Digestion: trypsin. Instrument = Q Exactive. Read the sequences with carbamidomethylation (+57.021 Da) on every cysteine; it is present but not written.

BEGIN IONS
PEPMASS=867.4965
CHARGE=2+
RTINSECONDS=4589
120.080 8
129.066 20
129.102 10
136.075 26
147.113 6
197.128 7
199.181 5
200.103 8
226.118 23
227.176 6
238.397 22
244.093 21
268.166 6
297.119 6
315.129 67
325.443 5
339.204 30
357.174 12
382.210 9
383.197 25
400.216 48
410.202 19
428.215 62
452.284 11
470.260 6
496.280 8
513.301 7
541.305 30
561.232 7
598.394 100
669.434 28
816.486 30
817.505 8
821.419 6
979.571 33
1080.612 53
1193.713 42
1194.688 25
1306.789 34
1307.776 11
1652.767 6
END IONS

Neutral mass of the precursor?
1732.978 Da; that is (m/z − 1.00728) times 2.

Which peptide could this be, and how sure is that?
{"AGADIIITYFAPQLLK": "99%"}

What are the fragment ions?
598.394,y5
315.129,b4
428.215,b5
1080.612,y9
1193.713,y10
1306.789,y11
979.571,y8
816.486,y7
541.305,b6
339.204,internal PQL
669.434,y6
136.075,Imm-Y
226.118,internal PQ
244.093,internal GAD
129.066,b2
410.202,b5-18
129.102,y1-18
200.103,b3
120.080,Imm-F
513.301,a6
227.176,internal II
297.119,b4-18
147.113,y1
199.181,internal II-28